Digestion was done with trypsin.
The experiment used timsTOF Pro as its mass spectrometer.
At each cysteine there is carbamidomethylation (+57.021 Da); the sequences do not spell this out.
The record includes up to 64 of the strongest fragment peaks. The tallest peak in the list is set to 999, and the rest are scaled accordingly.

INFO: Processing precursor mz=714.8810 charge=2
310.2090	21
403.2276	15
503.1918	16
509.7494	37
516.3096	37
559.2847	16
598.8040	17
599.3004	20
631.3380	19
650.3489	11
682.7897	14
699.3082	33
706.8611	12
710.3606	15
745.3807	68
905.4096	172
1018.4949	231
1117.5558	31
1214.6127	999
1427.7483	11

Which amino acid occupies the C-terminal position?
R = arginine.

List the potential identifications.
TIPVICNDILDR - very strong

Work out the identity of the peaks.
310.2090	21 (internal IPV)
403.2276	15 (y_3)
503.1918	16 (internal ICND)
509.7494	37 (y_8^2+)
516.3096	37 (y_4)
559.2847	16 (y_9^2+)
598.8040	17 (y_10-H2O^2+)
599.3004	20 (y_10-NH3^2+)
631.3380	19 (y_5)
650.3489	11 (?)
682.7897	14 (?)
699.3082	33 (internal PVICND)
706.8611	12 (?)
710.3606	15 (?)
745.3807	68 (y_6)
905.4096	172 (y_7)
1018.4949	231 (y_8)
1117.5558	31 (y_9)
1214.6127	999 (y_10)
1427.7483	11 (?)

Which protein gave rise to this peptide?
Tissue factor pathway inhibitor (tfpi2, A0A6P6RGP8, Carassius auratus), residues 143 to 154.